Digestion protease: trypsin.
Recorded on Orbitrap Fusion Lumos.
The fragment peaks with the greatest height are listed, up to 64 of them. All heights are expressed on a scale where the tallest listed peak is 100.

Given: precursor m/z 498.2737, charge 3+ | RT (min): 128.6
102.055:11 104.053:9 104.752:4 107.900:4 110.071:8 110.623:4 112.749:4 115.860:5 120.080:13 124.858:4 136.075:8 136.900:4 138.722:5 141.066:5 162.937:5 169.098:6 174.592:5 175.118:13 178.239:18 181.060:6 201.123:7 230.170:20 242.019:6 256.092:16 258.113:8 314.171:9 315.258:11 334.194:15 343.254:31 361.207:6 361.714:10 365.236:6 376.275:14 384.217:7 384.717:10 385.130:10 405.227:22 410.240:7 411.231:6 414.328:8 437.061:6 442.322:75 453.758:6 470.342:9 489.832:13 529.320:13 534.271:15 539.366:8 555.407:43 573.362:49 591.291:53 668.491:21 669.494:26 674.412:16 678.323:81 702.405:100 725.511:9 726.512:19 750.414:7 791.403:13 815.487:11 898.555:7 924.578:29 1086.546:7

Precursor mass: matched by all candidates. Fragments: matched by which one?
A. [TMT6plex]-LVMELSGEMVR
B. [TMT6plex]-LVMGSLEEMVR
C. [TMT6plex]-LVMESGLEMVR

A - [TMT6plex]-LVMELSGEMVR.

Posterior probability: 0.99
Peak labels: 702.405 b4, 678.323 y6, 442.322 b2, 591.291 y5, 573.362 b3, 343.254 b1, 405.227 y3, 230.170 whole tag, 674.412 a4, 534.271 y4, 791.403 y7, 175.118 y1, 102.055 immonium E, 815.487 b5, 315.258 a1, 104.053 immonium M, 414.328 a2, 201.123 int. LS